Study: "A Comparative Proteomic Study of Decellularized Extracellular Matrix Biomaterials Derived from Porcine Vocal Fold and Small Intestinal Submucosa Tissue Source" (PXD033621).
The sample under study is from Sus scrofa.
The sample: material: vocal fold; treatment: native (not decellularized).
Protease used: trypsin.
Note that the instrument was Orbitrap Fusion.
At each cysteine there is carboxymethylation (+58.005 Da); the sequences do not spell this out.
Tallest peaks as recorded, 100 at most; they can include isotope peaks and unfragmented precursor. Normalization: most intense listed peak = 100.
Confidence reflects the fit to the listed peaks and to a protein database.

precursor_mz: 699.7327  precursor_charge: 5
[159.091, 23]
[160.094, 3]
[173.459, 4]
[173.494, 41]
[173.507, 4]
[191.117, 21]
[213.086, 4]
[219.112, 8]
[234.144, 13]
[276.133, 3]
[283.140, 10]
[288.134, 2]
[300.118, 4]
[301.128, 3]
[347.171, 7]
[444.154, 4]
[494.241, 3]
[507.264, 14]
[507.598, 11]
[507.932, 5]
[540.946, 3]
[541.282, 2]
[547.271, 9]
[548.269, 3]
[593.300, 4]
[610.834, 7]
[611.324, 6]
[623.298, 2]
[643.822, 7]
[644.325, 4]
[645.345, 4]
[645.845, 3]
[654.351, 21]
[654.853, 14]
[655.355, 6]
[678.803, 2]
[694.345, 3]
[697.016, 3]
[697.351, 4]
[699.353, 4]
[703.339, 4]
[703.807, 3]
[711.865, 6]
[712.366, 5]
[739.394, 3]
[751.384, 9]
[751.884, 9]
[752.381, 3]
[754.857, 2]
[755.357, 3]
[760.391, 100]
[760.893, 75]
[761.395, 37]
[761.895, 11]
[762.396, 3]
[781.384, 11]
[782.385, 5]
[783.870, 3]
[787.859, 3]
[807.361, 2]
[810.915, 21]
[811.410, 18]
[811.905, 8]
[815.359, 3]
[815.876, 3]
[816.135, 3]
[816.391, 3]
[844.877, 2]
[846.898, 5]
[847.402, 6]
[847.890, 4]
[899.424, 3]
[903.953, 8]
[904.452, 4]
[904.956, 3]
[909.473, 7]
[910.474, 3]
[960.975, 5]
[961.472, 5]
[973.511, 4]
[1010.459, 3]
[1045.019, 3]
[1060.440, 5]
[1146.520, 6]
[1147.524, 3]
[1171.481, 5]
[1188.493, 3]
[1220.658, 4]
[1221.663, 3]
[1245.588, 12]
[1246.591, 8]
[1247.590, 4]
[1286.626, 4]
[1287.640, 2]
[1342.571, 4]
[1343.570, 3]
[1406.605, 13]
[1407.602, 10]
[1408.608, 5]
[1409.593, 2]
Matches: {"AFQFVETHGEVCPANWTPDSPTIKPHPTDSK": 0.99}
PTMs: only the fixed ones; Mass error: +0.6 ppm; Share of listed intensity explained: 79%; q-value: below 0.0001; Neutral mass: 3493.627 Da; Residues whose order the peaks leave open: A1-F2, V5-E10, P13-A14, P21-I23, P25-H26, P27-D29, S30-K31
Assigned peaks:
* 159.091 = immonium W
* 160.094 = immonium W iso1
* 191.117 = a2
* 213.086 = internal PD
* 219.112 = b2
* 234.144 = y2
* 276.133 = internal FQ
* 283.140 = internal PAN
* 288.134 = internal WT
* 300.118 = internal PDS
* 301.128 = internal NW
* 347.171 = b3
* 444.154 = internal CPAN
* 494.241 = b4
* 507.264 = y14(3+)
* 507.598 = y14(3+) iso1
* 507.932 = y14(3+) iso2
* 540.946 = y15(3+)
* 541.282 = y15(3+) iso1
* 547.271 = y5
* 548.269 = y5 iso1
* 610.834 = y11(2+)
* 623.298 = b11(2+)
* 645.345 = y12-18(2+)
* 645.845 = y12-18(2+) iso1
* 654.351 = y12(2+)
* 654.853 = y12(2+) iso1
* 655.355 = y12(2+) iso2
* 697.016 = y19(3+)
* 697.351 = y19(3+) iso1
* 703.807 = b12(2+)
* 711.865 = y13(2+)
* 712.366 = y13(2+) iso1
* 751.384 = y14-18(2+)
* 751.884 = y14-18(2+) iso1
* 752.381 = y14-18(2+) iso2
* 760.391 = y14(2+)
* 760.893 = y14(2+) iso1
* 761.395 = y14(2+) iso2
* 761.895 = y14(2+) iso3
* 781.384 = y7
* 782.385 = y7 iso1
* 810.915 = y15(2+)
* 811.410 = y15(2+) iso1
* 811.905 = y15(2+) iso2
* 844.877 = b15(2+)
* 903.953 = y16(2+)
* 904.452 = y16(2+) iso1
* 904.956 = y16(2+) iso2
* 909.473 = y8
* 910.474 = y8 iso1
* 960.975 = y17(2+)
* 961.472 = y17(2+) iso1
* 1045.019 = y19(2+)
* 1146.520 = b10
* 1147.524 = b10 iso1
* 1220.658 = y11
* 1221.663 = y11 iso1
* 1245.588 = b11
* 1246.591 = b11 iso1
* 1247.590 = b11 iso2
* 1406.605 = b12
* 1407.602 = b12 iso1
* 1408.608 = b12 iso2